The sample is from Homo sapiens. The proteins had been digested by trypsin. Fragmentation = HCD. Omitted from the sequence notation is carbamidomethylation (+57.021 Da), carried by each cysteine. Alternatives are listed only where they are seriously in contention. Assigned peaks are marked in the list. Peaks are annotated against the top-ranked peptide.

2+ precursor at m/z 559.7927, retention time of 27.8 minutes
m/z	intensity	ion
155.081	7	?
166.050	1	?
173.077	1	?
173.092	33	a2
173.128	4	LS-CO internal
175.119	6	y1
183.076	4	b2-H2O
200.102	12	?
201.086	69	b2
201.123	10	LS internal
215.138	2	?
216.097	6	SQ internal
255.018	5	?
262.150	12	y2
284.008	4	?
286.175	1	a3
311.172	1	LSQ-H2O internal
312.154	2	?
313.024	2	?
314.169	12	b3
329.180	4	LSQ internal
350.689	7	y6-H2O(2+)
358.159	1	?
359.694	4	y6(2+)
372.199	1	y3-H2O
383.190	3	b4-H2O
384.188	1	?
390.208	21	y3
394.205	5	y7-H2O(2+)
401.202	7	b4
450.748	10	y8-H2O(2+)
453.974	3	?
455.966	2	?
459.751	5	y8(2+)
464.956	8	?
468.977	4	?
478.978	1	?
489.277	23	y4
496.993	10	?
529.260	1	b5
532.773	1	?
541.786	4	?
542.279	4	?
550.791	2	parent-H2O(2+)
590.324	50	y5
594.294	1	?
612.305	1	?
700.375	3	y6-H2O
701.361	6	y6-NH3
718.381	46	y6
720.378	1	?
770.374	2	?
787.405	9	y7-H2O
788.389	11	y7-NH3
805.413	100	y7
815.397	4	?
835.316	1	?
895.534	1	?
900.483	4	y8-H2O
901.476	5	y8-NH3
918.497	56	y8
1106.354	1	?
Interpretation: AQ[+0.9840]LSQTVQSR (confidence 0.99)
Precursor mass error: -1.7 ppm
Share of listed intensity explained: 86%
Bonds covered: 8 of 9
Observed mass: 1117.571 Da
Order not shown by the fragments: A1-Q2